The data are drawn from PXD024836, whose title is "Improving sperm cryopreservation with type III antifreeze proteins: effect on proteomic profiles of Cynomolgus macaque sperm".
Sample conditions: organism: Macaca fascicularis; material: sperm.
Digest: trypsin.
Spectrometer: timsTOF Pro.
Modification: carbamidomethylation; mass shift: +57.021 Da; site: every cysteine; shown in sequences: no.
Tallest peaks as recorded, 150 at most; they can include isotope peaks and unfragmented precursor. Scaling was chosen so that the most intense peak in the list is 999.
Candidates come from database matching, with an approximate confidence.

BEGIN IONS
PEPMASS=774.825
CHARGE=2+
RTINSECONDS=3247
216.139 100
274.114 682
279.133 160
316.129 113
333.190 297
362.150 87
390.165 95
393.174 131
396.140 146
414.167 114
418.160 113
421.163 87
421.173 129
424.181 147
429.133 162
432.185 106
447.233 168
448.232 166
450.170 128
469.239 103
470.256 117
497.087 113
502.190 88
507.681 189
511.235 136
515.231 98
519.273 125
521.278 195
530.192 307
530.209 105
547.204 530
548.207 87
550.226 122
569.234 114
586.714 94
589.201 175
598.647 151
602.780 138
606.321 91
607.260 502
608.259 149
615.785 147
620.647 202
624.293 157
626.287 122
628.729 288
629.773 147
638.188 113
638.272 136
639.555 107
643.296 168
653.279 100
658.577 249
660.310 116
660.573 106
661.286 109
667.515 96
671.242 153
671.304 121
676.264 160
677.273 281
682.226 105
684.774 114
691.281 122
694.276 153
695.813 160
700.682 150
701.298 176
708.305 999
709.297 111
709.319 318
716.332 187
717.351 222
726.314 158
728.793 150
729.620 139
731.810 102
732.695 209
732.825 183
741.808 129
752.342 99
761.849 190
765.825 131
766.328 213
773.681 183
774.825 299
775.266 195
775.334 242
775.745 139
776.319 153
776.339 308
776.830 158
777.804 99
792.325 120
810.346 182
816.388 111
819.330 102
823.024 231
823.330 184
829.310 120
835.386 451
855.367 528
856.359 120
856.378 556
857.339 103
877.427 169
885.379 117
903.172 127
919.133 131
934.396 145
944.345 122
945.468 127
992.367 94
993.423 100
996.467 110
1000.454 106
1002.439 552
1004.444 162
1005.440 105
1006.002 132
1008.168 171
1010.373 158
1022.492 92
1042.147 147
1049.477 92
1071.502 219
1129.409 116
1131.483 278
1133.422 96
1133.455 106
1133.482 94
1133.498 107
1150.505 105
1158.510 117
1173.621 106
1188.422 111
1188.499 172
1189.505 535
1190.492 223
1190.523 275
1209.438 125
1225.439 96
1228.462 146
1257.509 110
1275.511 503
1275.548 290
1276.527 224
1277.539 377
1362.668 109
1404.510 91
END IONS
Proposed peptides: {"SWSGEFFTCNWK": 0.99}
Formula: C72H93N17O20S; Share of listed intensity explained: 28%; Cleavages seen: 9 of 11; Observed mass: 1547.635 Da
What each peak is: 274.114 = b(2), 333.190 = y(2), 418.160 = b(4), 424.181 = internal EFF, 447.233 = y(3), 547.204 = b(5), 548.207 = b(5) 13C, 607.260 = y(4), 608.259 = y(4) 13C, 638.272 = y(10)(2+), 676.264 = b(6)-H2O, 691.281 = y(5)-NH3, 694.276 = b(6), 708.305 = y(5), 765.825 = p-H2O(2+), 766.328 = p-NH3(2+), 774.825 = p(2+), 823.330 = b(7)-H2O, 855.367 = y(6), 856.378 = y(6) 13C, 1002.439 = y(7), 1131.483 = y(8), 1188.499 = y(9), 1257.509 = y(10)-H2O, 1275.548 = y(10)